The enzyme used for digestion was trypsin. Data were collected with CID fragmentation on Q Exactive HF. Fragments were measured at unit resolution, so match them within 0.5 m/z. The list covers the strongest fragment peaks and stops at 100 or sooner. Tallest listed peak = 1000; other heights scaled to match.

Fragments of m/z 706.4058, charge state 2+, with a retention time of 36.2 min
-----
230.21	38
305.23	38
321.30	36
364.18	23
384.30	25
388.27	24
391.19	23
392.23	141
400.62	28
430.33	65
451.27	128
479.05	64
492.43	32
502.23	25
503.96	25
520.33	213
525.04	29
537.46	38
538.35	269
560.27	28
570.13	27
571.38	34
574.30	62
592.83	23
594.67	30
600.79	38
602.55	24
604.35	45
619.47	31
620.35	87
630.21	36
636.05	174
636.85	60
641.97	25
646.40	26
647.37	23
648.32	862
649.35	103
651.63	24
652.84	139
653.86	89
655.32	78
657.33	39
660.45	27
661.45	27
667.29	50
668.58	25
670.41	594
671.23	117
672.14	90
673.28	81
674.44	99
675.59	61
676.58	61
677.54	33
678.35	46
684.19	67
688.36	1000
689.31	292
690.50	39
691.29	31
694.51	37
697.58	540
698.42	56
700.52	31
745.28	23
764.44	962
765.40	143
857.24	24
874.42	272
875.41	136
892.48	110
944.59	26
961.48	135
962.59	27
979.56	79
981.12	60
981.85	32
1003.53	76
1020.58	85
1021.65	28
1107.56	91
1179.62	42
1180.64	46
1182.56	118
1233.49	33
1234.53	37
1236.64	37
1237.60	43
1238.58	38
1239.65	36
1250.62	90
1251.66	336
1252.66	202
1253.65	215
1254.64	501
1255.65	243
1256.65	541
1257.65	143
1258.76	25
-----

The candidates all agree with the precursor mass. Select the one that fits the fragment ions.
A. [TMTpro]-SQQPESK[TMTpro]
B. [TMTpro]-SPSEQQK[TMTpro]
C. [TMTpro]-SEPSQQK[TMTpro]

Answer A: [TMTpro]-SQQPESK[TMTpro]. How many b and y ions match? 12 for A, 4 for B and 4 for C.

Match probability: 99%
Peak annotations: y4 (764.44); b3 (648.32); parent-H2O^2 (697.58); b5 (874.42); y2 (538.35); b2 (520.33); y4 iso1 (765.40); b1 (392.23); b5 iso1 (875.41); b6 (961.48); y1 (451.27); y5 (892.48); a3 (620.35); y6 (1020.58); y6-NH3 (1003.53); y3 (667.29); y6 iso1 (1021.65); b6 iso1 (962.59); a1 (364.18)